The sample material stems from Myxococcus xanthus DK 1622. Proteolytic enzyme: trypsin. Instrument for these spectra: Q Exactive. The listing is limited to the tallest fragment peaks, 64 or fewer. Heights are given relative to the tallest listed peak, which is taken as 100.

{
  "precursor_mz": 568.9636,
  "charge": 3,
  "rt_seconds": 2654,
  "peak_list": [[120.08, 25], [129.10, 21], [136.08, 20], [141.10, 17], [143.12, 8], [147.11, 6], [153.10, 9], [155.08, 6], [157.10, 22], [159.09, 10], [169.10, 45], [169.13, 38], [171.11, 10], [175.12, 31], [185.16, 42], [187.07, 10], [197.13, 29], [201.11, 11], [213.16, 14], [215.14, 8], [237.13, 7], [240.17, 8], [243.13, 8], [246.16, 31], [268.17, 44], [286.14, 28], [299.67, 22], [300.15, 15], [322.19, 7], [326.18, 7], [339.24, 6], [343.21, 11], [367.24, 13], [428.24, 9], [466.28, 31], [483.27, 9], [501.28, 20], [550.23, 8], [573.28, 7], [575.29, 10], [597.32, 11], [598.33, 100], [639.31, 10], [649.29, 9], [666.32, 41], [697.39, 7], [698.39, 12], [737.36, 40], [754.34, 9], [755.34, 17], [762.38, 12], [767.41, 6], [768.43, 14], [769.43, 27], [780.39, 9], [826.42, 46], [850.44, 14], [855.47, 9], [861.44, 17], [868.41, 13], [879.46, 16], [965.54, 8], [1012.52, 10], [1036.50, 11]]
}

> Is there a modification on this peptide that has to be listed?
No modification to report.

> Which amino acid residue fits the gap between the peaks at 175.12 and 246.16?
Here the gap is 71.04, a match for alanine (A) with its residue mass of 71.04.

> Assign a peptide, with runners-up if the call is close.
  VIEDVHSVPMPGTPAR - 99%

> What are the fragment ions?
175.12 = y_1 +R; 246.16 = y_2 +A; 343.21 = y_3 +P; 501.28 = y_5 +GT; 598.33 = y_6 +P; 299.67 = y_6^2; 826.42 = y_8 +PM; 1012.52 = y_10 +SV; 213.16 = b_2 +VI; 780.39 = b_7; 879.46 = b_8 +V; 326.18 = y_3-17; 762.38 = b_7-18; 861.44 = b_8-18; 185.16 = a_2

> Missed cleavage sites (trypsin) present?
Zero missed sites.